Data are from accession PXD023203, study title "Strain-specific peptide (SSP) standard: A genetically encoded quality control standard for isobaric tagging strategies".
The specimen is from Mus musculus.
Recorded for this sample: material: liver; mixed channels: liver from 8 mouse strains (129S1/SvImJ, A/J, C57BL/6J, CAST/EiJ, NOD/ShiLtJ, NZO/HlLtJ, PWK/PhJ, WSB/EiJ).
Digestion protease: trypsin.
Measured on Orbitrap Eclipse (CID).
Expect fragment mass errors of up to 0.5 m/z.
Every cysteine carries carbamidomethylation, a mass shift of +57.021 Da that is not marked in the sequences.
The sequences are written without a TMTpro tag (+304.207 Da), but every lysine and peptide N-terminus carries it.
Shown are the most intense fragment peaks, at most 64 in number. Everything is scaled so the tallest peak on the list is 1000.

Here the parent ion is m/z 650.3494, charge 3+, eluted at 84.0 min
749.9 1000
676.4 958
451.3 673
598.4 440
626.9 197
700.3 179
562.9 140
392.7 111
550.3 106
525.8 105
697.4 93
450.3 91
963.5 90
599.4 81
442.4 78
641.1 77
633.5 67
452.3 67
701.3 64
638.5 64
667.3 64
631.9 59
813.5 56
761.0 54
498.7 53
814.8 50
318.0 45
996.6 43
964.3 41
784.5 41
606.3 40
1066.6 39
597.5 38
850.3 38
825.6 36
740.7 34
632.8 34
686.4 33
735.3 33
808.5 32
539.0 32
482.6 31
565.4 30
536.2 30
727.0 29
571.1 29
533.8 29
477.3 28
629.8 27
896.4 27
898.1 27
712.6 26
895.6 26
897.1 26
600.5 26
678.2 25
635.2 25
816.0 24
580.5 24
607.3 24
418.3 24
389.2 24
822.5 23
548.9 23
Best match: LTSEDLSDDAFK
Match probability: 99%
Elemental formula: C73[13C]14H139N15[15N]4O30 | Explained intensity: 64% | Bond coverage: 9 of 11 | Species: Mus musculus
Ions assigned: [(392.7, "y(4)++"), (418.3, "b(1)"), (450.3, "y(5)++"), (451.3, "y(1)"), (452.3, "y(1) 13C"), (525.8, "b(7)++"), (550.3, "y(7)++"), (598.4, "y(2)"), (599.4, "y(2) 13C"), (606.3, "b(3)"), (676.4, "b(10)++"), (735.3, "b(4)"), (749.9, "b(11)++"), (784.5, "y(4)"), (850.3, "b(5)"), (963.5, "b(6)"), (964.3, "b(6) 13C")]